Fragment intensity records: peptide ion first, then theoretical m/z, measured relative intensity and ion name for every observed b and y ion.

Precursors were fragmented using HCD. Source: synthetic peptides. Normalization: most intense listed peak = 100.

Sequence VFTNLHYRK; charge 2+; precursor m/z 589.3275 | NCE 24
'147.113' '4.1' y1
'247.144' '36.6' b2
'303.214' '13.3' y2
'348.192' '10.1' b3
'415.735' '12.1' y6^2
'462.235' '6.5' b4
'466.259' '100.0' y7^2
'516.275' '34.9' b8^2
'539.793' '83.0' y8^2
'575.319' '12.2' b5
'603.336' '65.6' y4
'712.378' '16.2' b6
'716.420' '18.9' y5
'830.463' '24.0' y6
'875.441' '6.8' b7
'931.511' '70.0' y7
'1031.542' '4.4' b8
'1078.579' '4.6' y8

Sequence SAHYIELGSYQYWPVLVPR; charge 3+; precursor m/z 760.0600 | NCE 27
'175.119' '1.2' y1
'272.172' '10.1' y2
'296.135' '2.9' b3
'340.726' '19.8' y6^2
'371.240' '7.5' y3
'433.766' '6.8' y7^2
'459.199' '3.9' b4
'479.735' '1.5' b9^2
'484.324' '8.6' y4
'561.267' '1.9' b10^2
'572.283' '4.1' b5
'579.327' '0.5' y9^2
'583.393' '5.4' y5
'625.296' '5.7' b11^2
'660.859' '0.4' y10^2
'680.445' '100.0' y6
'701.325' '6.5' b6
'706.828' '8.2' b12^2
'799.867' '3.8' b13^2
'814.409' '6.2' b7
'848.394' '1.6' b14^2
'866.525' '22.3' y7
'871.431' '4.6' b8
'897.928' '0.5' b15^2
'954.470' '0.7' b16^2
'958.463' '8.4' b9
'1029.588' '14.0' y8
'1121.526' '2.1' b10
'1157.647' '3.0' y9
'1249.585' '9.6' b11
'1412.648' '10.9' b12
'1598.727' '2.5' b13

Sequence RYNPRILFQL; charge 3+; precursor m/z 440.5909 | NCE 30
'132.102' '28.1' y1
'260.160' '1.3' y2
'344.188' '27.1' b5^2
'400.730' '23.5' b6^2
'434.215' '3.2' b3
'443.779' '15.2' y7^2
'457.272' '86.8' b7^2
'530.806' '100.0' b8^2
'594.835' '54.6' b9^2
'913.537' '2.4' b7

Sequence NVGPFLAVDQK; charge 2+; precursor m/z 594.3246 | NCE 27
'147.113' '2.1' y1
'214.119' '39.1' b2
'271.140' '7.3' b3
'275.171' '6.9' y2
'390.198' '8.3' y3
'410.732' '1.1' y7^2
'459.258' '15.5' y8^2
'487.769' '13.0' y9^2
'489.267' '6.9' y4
'537.303' '1.8' y10^2
'560.304' '16.7' y5
'628.345' '0.5' b6
'673.388' '11.2' y6
'699.382' '0.6' b7
'820.456' '7.0' y7
'913.478' '0.5' b9
'917.509' '28.8' y8
'974.531' '100.0' y9

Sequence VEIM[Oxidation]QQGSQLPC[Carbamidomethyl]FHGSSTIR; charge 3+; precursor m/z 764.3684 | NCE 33
'175.119' '19.3' y1
'229.118' '64.8' b2
'342.202' '20.7' b3
'379.201' '8.3' y7^2
'389.251' '2.6' y3
'452.735' '2.9' y8^2
'476.283' '5.2' y4
'489.238' '10.7' b4
'532.751' '9.4' y9^2
'563.315' '4.7' y5
'581.277' '98.4' y10^2
'617.296' '3.5' b5
'620.336' '41.6' y6
'637.819' '16.8' y11^2
'701.848' '2.8' y12^2
'745.355' '9.6' b6
'745.364' '9.6' y13^2
'757.395' '30.2' y7
'773.875' '27.1' y14^2
'837.904' '9.4' y15^2
'901.934' '8.7' y16^2
'904.464' '18.5' y8
'975.451' '3.5' y17^2
'1064.494' '8.3' y9
'1161.547' '100.0' y10
'1274.631' '8.8' y11
'1546.743' '4.9' y14

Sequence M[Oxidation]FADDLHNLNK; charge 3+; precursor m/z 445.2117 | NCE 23
'131.081' '1.2' y2^2
'147.113' '8.5' y1
'261.156' '5.0' y2
'295.111' '13.0' b2
'313.174' '15.9' y5^2
'366.148' '4.5' b3
'369.716' '74.4' y6^2
'374.240' '4.0' y3
'427.230' '18.2' y7^2
'480.698' '2.4' b8^2
'481.175' '2.4' b4
'484.743' '67.2' y8^2
'488.283' '18.4' y4
'520.262' '100.0' y9^2
'537.240' '1.8' b9^2
'593.796' '33.6' y10^2
'596.202' '10.4' b5
'625.342' '9.6' y5
'709.286' '1.7' b6
'738.426' '1.5' y6
'853.453' '1.0' y7
'968.480' '1.9' y8

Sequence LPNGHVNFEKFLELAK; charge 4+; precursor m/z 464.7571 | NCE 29
'147.113' '11.8' y1
'211.144' '3.5' b2
'218.150' '7.7' y2
'260.137' '0.8' b5^2
'287.184' '0.8' y5^2
'331.234' '7.6' y3
'360.718' '1.8' y6^2
'366.693' '0.9' b7^2
'424.766' '4.5' y7^2
'446.587' '1.2' y11^3
'460.277' '9.9' y4
'489.287' '1.8' y8^2
'492.273' '4.0' y12^3
'509.265' '2.2' b13^3
'511.280' '5.7' y13^3
'519.267' '3.4' b5
'549.295' '20.7' y14^3
'562.821' '4.8' y9^2
'570.638' '1.8' b15^3
'573.361' '10.1' y5
'581.646' '100.0' y15^3
'618.336' '0.7' b6
'619.843' '8.8' y10^2
'642.330' '2.1' b11^2
'720.429' '14.0' y6
'737.906' '5.4' y12^2
'763.394' '3.5' b13^2
'766.417' '14.1' y13^2
'819.936' '1.1' b14^2
'823.438' '16.9' y14^2
'848.524' '6.5' y7
'977.567' '2.6' y8
'1008.490' '1.0' b9
'1124.635' '1.5' y9
'1238.678' '1.6' y10
'1337.746' '1.2' y11

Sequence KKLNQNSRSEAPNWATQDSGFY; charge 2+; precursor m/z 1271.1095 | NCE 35
'182.081' '32.6' y1
'257.197' '66.6' b2
'329.150' '37.0' y2
'370.281' '54.1' b3
'628.839' '46.6' b11^2
'726.426' '21.6' b6
'734.387' '92.1' b13^2
'813.458' '67.1' b7
'827.426' '70.9' b14^2
'862.945' '64.4' b15^2
'913.469' '26.1' b16^2
'969.559' '19.6' b8
'977.498' '21.2' b17^2
'1185.633' '100.0' b10
'1256.671' '62.4' b11

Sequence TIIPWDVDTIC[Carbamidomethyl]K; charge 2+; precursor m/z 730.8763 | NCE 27
'147.113' '1.2' y1
'215.139' '60.1' b2
'307.143' '3.5' y2
'328.223' '10.6' b3
'420.228' '1.0' y3
'425.276' '0.6' b4
'518.742' '1.1' y8^2
'521.275' '4.1' y4
'567.268' '100.0' y9^2
'623.810' '26.6' y10^2
'636.302' '4.0' y5
'735.371' '4.3' y6
'850.398' '11.8' y7
'940.477' '0.6' b8
'1036.477' '8.5' y8
'1133.530' '82.1' y9
'1246.614' '8.5' y10

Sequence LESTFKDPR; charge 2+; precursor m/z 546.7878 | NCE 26
'175.119' '1.9' y1
'243.134' '2.1' b2
'272.172' '100.0' y2
'330.166' '0.3' b3
'425.725' '1.5' y7^2
'431.214' '0.3' b4
'515.294' '0.3' y4
'578.282' '1.2' b5
'662.362' '0.7' y5
'706.377' '1.6' b6
'763.410' '0.3' y6
'821.404' '67.9' b7
'850.442' '3.3' y7